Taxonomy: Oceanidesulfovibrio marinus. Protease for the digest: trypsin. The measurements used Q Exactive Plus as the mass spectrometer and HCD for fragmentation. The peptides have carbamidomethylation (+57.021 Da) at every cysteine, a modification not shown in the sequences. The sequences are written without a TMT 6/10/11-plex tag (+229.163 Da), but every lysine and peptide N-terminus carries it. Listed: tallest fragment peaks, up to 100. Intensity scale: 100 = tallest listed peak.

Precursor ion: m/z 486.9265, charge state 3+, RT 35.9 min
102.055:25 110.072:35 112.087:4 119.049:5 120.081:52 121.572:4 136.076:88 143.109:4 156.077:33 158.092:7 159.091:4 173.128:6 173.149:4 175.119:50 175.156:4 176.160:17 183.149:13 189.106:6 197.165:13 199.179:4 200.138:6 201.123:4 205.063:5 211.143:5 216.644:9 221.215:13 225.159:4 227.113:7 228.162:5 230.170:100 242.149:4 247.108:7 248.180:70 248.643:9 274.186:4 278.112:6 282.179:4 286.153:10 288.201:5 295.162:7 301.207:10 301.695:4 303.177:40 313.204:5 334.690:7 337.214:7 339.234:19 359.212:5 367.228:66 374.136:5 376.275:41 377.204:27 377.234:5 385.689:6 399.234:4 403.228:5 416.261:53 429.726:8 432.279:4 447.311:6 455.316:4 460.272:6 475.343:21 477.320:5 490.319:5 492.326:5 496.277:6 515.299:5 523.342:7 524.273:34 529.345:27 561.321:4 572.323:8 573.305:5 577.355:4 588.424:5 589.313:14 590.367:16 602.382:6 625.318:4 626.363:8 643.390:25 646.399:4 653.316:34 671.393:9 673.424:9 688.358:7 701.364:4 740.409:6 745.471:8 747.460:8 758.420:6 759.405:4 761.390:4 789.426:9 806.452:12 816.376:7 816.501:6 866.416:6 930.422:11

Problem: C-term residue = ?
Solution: Arginine (R).

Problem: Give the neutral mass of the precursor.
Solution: 1457.758 Da, i.e. (m/z − 1.00728) × 3.

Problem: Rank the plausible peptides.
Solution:
- M[Oxidation]FEYNLIQR (99%)

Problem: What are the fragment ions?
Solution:
* 102.055 = Imm-E
* 112.087 = Imm-R-17
* 120.081 = Imm-F
* 136.076 = Imm-Y
* 158.092 = y1-17
* 175.119 = y1
* 230.170 = intact tag
* 286.153 = y2-17
* 303.177 = y2
* 377.204 = b1
* 399.234 = y3-17
* 416.261 = y3
* 460.272 = b2-64
* 496.277 = a2
* 524.273 = b2
* 529.345 = y4
* 625.318 = a3
* 626.363 = y5-17
* 643.390 = y5
* 653.316 = b3
* 789.426 = y6-17
* 806.452 = y6
* 816.376 = b4
* 930.422 = b5